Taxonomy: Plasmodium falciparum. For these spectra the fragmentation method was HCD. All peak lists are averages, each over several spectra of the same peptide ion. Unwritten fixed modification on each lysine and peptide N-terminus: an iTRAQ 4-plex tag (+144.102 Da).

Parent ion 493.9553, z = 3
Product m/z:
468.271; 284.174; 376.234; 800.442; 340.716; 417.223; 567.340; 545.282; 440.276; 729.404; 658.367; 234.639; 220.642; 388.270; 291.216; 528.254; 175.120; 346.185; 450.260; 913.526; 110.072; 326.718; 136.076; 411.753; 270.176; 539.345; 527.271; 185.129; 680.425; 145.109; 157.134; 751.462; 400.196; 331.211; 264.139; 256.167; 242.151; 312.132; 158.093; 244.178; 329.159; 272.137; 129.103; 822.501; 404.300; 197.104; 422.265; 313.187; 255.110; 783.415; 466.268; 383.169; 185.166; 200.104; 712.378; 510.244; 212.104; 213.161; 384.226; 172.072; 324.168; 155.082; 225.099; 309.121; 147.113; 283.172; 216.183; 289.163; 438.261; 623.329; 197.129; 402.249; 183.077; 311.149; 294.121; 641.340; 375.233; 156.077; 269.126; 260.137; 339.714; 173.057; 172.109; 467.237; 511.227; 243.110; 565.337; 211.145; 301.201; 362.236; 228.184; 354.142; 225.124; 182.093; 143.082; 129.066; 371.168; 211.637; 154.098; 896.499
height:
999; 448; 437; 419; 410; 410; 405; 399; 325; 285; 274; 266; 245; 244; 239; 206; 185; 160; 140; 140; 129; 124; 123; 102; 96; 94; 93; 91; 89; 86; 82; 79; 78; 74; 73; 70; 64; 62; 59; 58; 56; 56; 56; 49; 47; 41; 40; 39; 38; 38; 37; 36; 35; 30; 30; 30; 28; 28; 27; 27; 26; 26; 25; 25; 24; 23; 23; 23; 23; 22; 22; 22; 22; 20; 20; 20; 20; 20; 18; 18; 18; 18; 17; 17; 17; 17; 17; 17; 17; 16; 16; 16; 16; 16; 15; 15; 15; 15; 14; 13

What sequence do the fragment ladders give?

Precursor record: m/z 493.9553 | charge 3+ | neutral mass 1478.844 Da.

Here is the y series, read from the C-terminus and starting from water plus a proton (19.018):
y1 175.120: +156.102 = R
y2 289.163: +114.043 = N
y3 346.185: +57.022 = G
y4 417.223: +71.038 = A
y5 545.282: +128.059 = Q
y6 658.367: +113.085 = L/I
y7 729.404: +71.037 = A
y8 800.442: +71.038 = A
y9 913.526: +113.084 = L/I
Between the last y ion and the whole peptide (MH+): 566.33 = an unresolved gap

The b series is read from the N-terminus and starts from a proton (1.007):
b1 244.178: +243.171 = V with the terminal +144.10
b2 331.211: +87.033 = S
b3 468.271: +137.060 = H
b4 567.340: +99.069 = V
b5 680.425: +113.085 = L/I
b6 751.462: +71.037 = A
b7 822.501: +71.039 = A

Answer: the peptide is VSHVLAALQAGNR, with calculated mass 1478.844 Da. The masses do not tell L from I, so that choice is not read from the ladders.

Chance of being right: 99%
Fragment ions: 175.120 y1 +R | 289.163 y2 +N | 346.185 y3 +G | 417.223 y4 +A | 545.282 y5 +Q | 658.367 y6 +L | 729.404 y7 +A | 800.442 y8 +A | 913.526 y9 +L | 244.178 b1 +V | 331.211 b2 +S | 468.271 b3 +H | 234.639 b3²⁺ | 567.340 b4 +V | 284.174 b4²⁺ | 680.425 b5 +L | 340.716 b5²⁺ | 751.462 b6 +A | 376.234 b6²⁺ | 822.501 b7 +A | 411.753 b7²⁺ | 158.093 y1-NH3 | 272.137 y2-NH3 | 329.159 y3-NH3 | 400.196 y4-NH3 | 528.254 y5-NH3 | 641.340 y6-NH3 | 712.378 y7-NH3 | 783.415 y8-NH3 | 896.499 y9-NH3 | 450.260 b3-H2O | 216.183 a1 | 440.276 a3 | 539.345 a4 | 129.066 AG internal | 143.082 AA internal | 157.134 LA-CO internal | 172.072 GN internal | 172.109 QA-CO internal | 185.129 LA internal | 185.166 VL-CO internal | 197.104 SH-CO internal | 200.104 QA internal | 213.161 VL internal | 225.099 SH internal | 242.151 LQ internal | 243.110 AGN internal | 256.167 LAA internal | 313.187 ALQ internal | 324.168 SHV internal | 371.168 QAGN internal | 384.226 AALQ internal | 110.072 H immonium | 145.109 tag ion